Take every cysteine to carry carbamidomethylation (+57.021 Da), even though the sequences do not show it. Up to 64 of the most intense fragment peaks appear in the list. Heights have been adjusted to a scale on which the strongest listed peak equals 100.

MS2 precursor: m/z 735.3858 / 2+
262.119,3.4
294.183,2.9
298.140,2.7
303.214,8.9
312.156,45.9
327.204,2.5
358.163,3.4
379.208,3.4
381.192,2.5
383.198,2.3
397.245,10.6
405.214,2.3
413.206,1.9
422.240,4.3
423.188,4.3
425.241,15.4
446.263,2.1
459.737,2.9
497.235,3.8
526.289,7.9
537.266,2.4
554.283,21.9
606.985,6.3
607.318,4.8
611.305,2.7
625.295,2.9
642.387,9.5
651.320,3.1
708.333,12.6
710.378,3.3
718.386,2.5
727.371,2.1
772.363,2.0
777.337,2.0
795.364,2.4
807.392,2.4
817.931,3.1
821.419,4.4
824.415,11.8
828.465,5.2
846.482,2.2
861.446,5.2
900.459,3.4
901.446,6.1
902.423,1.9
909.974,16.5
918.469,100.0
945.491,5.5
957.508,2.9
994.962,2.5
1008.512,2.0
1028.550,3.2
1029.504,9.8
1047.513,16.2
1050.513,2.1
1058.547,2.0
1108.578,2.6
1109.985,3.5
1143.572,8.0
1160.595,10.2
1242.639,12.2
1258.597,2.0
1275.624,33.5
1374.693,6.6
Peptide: VQVDAEWPVADLK - 0.90
Elemental formula: C67H104N16O21
Monoisotopic mass: 1468.7562 Da
Precursor mass error: +0.6 ppm
Source protein: TonB-dependent receptor (MXAN_5726, Q1D0F9)
Taxon: Myxococcus xanthus
Observed mass: 1468.757 Da
Fragment annotation: 446.263 y4, 642.387 y6, 828.465 y7, 957.508 y8, 1028.550 y9, 1143.572 y10, 1242.639 y11, 327.204 b3
Likely interfering peptide: SPLPSEVNPEAPSGLDQLFDKATQDKR [z=4] - 303.214 y2, 611.305 b6, 710.378 b7, 718.386 y6, 824.415 b8, 846.482 y7, 1050.513 b10, 1108.578 y9

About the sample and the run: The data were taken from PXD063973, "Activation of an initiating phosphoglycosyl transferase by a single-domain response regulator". The sample analysed here came from Myxococcus xanthus DK 1622. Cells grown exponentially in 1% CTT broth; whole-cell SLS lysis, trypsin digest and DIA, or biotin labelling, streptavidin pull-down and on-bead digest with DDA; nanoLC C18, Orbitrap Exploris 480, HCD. Experimental condition: strain: DK1622 background; material: cells. The protease used was trypsin. Mass spectrometer: Orbitrap Exploris 480. Fragmentation method: HCD.